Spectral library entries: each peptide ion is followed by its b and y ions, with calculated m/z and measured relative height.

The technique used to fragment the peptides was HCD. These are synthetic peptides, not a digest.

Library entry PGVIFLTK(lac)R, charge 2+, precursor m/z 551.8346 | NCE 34
155.081:63 "b2"
175.119:17 "y1"
254.150:69 "b3"
367.234:10 "b4"
375.235:4 "y2"
476.283:15 "y3"
514.302:4 "b5"
589.367:29 "y4"
736.435:100 "y5"
849.519:71 "y6"
948.588:15 "y7"
1005.609:46 "y8"

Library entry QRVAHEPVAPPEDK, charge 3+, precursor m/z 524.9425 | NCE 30
147.113:12 "y1"
262.140:26 "y2"
285.167:1 "b2"
293.148:10 "y5^2"
296.669:81 "b5^2"
361.191:95 "b6^2"
409.717:42 "b7^2"
426.727:73 "y8^2"
455.272:17 "b4"
459.251:25 "b8^2"
488.235:16 "y4"
494.770:25 "b9^2"
543.296:5 "b10^2"
585.288:100 "y5"
592.331:51 "b5"
656.325:80 "y6"
713.857:3 "b13^2"
721.374:94 "b6"
755.393:20 "y7"
852.446:71 "y8"
917.495:3 "b8"
981.489:2 "y9"
988.532:16 "b9"

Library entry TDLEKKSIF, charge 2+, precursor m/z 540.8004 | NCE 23
166.086:21 "y1"
217.082:26 "b2"
279.170:5 "y2"
330.166:12 "b3"
432.763:100 "y7^2"
458.261:96 "b8^2"
459.209:17 "b4"
490.277:17 "y8^2"
494.297:8 "y4"
622.392:24 "y5"
715.398:7 "b6"
751.435:23 "y6"
802.430:7 "b7"
864.519:23 "y7"
915.515:11 "b8"

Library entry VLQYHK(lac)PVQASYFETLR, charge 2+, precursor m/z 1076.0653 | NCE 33
175.119:6 "y1"
213.160:5 "b2"
288.203:3 "y2"
341.218:21 "b3"
389.251:8 "y3"
504.282:5 "b4"
641.341:13 "b5"
665.362:3 "y5"
755.899:3 "y12^2"
824.428:4 "y13^2"
841.457:18 "b6"
915.457:5 "y7"
986.494:4 "y8"
1114.553:8 "y9"
1213.621:3 "y10"
1310.674:100 "y11"
1510.790:19 "y12"
1647.849:7 "y13"
1810.912:3 "y14"
1938.971:2 "y15"

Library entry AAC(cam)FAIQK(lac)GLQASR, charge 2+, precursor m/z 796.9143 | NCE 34
143.081:6 "b2"
175.119:34 "y1"
262.151:13 "y2"
333.188:22 "y3"
461.247:17 "y4"
574.331:7 "y5"
631.352:69 "y6"
831.468:53 "y7"
959.527:100 "y8"
1072.611:83 "y9"
1143.648:65 "y10"
1290.716:34 "y11"

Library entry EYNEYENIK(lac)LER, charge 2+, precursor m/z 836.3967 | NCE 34
175.119:53 "y1"
293.113:16 "b2"
304.162:23 "y2"
407.156:26 "b3"
417.246:35 "y3"
536.199:9 "b4"
617.362:56 "y4"
730.446:22 "y5"
844.489:61 "y6"
973.531:91 "y7"
1136.595:100 "y8"
1265.637:40 "y9"
1379.680:36 "y10"

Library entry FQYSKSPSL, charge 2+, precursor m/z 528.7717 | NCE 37
132.102:19 "y1"
219.134:29 "y2"
276.134:78 "b2"
316.187:100 "y3"
403.219:50 "y4"
439.198:5 "b3"
531.314:24 "y5"
618.346:30 "y6"
741.357:7 "b6"
781.409:30 "y7"